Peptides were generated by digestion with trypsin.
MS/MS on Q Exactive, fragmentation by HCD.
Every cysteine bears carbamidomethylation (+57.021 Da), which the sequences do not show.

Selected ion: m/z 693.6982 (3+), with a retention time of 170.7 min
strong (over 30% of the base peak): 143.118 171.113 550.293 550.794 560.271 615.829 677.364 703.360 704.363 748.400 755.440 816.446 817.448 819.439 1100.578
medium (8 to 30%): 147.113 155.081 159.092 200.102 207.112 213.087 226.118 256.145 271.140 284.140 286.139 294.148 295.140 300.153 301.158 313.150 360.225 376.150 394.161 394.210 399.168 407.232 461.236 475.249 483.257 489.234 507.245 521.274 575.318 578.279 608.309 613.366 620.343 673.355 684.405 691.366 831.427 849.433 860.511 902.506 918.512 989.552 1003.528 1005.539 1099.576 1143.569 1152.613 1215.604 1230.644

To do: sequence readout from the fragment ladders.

Precursor record: m/z 693.6982 | charge 3+ | neutral mass 2078.073 Da.

Beginning at water plus a proton (19.018), read the y ions from the C-terminus:
y1 147.113: +128.095 = K
y2 294.148: +147.035 = M(+15.99)
y3 407.232: +113.084 = L/I
y4 521.274: +114.042 = N
y5 620.343: +99.069 = V
y6 677.364: +57.021 = G
y8 819.439: +142.075 = maybe A + A
y9 918.512: +99.073 = V
y10 1005.539: +87.027 = S
y 1230.644: +225.105 = maybe P + Q; order not shown
From the end of the y ladder to the whole peptide (MH+): 848.44 = a gap, left open

From the N-terminus, the b series, with one proton (1.007) as its origin:
b 394.161: +393.154 = a gap, left open
b 507.245: +113.084 = L/I
b 578.279: +71.034 = A
b 691.366: +113.087 = L/I
b 849.433: +158.067 = maybe A + S, or G + T; order not shown

That gives <393.154>LAL<158.067><225.105>SV<142.075>GVNLM[+15.9949]K; these steps do not settle the rest. I and L are not distinguished.

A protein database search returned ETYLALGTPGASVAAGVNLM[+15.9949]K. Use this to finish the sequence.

The gap of 393.154 is ETY, calculated 393.154.
The gap of 158.067 is GT, calculated 158.069.
The gap of 225.105 is PGA, calculated 225.111.
The gap of 142.075 is AA, calculated 142.074.
Its calculated mass is 2078.072 Da, and the precursor gives 2078.073.

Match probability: 0.99
Identified fragments: y1 at 147.113 | y2 at 294.148 | y3 at 407.232 | y4 at 521.274 | y5 at 620.343 | y6 at 677.364 | y8 at 819.439 | y9 at 918.512 | y10 at 1005.539 | y13 at 1230.644 | y13^2 at 615.829 | b3 at 394.161 | b4 at 507.245 | b5 at 578.279 | b6 at 691.366 | b8 at 849.433 | y6-64 at 613.366 | y7-64 at 684.405 | y8-64 at 755.440 | b2-18 at 213.087 | b3-18 at 376.150 | b4-18 at 489.234 | b5-18 at 560.271 | b6-18 at 673.355 | b8-18 at 831.427 | b12-18 at 1143.569 | internal-PG at 155.081 | internal-AAG at 200.102 | internal-PGA at 226.118 | internal-GVN at 271.140 | internal-GTPG at 313.150 | internal-PGASVA at 483.257
Another precursor seems to contribute: GLDPWIEVDGGVK, charge 2, m/z 692.86; its peaks: b2 at 171.113 | b3 at 286.139 | y4 at 360.225 | y5 at 475.249 | y7 at 703.360 | y8 at 816.446 | y10 at 1099.576